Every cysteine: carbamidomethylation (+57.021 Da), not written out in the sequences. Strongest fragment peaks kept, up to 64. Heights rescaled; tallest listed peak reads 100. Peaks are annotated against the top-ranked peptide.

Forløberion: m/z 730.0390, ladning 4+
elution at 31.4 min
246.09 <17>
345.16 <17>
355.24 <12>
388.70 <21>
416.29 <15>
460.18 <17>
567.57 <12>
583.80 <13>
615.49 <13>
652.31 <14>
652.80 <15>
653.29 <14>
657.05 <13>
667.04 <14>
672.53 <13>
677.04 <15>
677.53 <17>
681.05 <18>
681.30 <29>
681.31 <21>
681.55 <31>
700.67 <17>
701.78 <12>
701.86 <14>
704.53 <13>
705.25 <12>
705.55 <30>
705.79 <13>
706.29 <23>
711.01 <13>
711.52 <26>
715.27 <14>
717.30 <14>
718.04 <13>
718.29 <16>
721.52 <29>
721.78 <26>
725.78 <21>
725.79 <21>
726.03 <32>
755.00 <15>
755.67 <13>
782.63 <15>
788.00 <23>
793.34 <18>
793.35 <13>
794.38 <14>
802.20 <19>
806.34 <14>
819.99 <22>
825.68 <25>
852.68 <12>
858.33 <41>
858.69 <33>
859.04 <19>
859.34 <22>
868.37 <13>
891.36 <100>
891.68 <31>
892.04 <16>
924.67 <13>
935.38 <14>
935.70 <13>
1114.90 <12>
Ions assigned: none
Call: unassigned

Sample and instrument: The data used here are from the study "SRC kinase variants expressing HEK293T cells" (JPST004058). Source species: Homo sapiens. Experimental condition: strain: HEK293T; material: cell lysate; extract: TiO2 phosphopeptide enrichment; genotype: GFP only (control). The peptides result from digestion with trypsin.